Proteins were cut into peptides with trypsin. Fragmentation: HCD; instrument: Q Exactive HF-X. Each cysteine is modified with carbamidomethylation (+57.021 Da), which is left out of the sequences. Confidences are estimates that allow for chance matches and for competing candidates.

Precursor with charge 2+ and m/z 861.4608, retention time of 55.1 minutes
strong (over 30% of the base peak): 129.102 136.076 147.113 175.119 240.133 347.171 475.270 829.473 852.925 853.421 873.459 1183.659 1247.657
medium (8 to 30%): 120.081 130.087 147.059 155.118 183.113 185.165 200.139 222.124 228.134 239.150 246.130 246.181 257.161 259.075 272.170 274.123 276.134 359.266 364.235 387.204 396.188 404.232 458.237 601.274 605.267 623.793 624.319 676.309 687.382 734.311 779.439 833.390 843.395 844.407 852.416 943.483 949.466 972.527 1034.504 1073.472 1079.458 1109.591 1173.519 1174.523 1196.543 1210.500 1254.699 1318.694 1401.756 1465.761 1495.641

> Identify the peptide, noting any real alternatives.
KQFAPEEISSM[Oxidation]VLVK
Reliability: firm

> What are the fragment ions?
120.081 imm F; 129.102 y1-18; 130.087 y1-17; 147.113 y1; 239.150 b2-18; 240.133 b2-17; 246.181 y2; 257.161 b2; 347.171 internal QFA; 359.266 y3; 387.204 b3-17; 404.232 b3; 458.237 b4-17; 475.270 b4; 623.793 b11-18(2+); 779.439 y7; 943.483 b8; 1183.659 y11-64; 1247.657 y11; 1254.699 y12-64; 1318.694 y12; 1401.756 y13-64; 1465.761 y13

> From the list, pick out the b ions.
b2, b3, b4 and b8.

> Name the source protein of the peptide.
Molecular chaperones HSP70/HSC70, HSP70 superfamily (HSP, D8LI58), residues 163 to 177.